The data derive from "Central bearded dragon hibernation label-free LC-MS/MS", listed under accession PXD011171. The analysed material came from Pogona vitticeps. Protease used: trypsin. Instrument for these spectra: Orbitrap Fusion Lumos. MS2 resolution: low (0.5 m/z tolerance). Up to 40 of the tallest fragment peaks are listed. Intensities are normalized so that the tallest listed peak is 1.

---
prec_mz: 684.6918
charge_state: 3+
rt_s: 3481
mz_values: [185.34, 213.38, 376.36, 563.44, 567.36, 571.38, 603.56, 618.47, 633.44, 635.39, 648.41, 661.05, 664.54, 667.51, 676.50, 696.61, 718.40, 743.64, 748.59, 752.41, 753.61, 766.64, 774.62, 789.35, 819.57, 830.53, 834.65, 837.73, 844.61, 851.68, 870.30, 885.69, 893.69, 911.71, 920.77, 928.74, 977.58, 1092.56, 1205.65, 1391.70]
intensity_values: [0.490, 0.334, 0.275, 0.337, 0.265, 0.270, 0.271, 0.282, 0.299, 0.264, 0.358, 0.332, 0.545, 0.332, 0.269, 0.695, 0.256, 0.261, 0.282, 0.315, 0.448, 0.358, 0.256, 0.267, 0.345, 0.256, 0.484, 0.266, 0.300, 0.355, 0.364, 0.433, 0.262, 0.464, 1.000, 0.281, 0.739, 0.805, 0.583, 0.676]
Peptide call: VLATYIWIDGTGEGLRC[Carbamidomethyl]K
Conf.: confident
Chemical formula: C92H146N24O27S | Error: +1.3 ppm | Matched intensity: 45% | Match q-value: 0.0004 | Organism: Pogona vitticeps | Measured neutral mass: 2051.054 Da | Residues the ladder does not order: V1-L2, A3-T4, Y5-I6, G10-T11, G12-E13, G14-K18
Fragment matches:
m/z 185.34: a2
m/z 213.38: b2
m/z 603.56: y11²⁺
m/z 633.44: y5
m/z 696.61: y12²⁺
m/z 819.57: y7
m/z 830.53: b7-NH3
m/z 834.65: y14²⁺
m/z 920.77: y16²⁺ or y8
m/z 977.58: y9
m/z 1092.56: y10
m/z 1205.65: y11
m/z 1391.70: y12